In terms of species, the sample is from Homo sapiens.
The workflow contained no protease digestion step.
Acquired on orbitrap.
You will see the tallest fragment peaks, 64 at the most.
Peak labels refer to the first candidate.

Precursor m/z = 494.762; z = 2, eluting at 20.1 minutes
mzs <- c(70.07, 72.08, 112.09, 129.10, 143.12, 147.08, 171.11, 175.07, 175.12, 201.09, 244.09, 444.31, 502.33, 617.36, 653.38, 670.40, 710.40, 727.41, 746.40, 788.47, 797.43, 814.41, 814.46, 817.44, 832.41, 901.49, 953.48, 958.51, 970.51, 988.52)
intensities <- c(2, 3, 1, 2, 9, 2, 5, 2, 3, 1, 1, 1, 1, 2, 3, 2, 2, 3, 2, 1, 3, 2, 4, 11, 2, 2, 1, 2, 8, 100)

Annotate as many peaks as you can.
[(175.12, "y1"), (444.31, "y3"), (670.40, "y5"), (727.41, "y6"), (814.46, "y7"), (901.49, "y8"), (175.07, "b2"), (814.41, "b8"), (653.38, "y5-NH3"), (710.40, "y6-NH3"), (797.43, "y7-NH3"), (244.09, "b3-H2O"), (147.08, "a2"), (988.52, "p"), (70.07, "imm. P"), (112.09, "imm. R-NH3")]

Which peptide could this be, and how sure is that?
SSSGPELRR
Reliability: high, 99%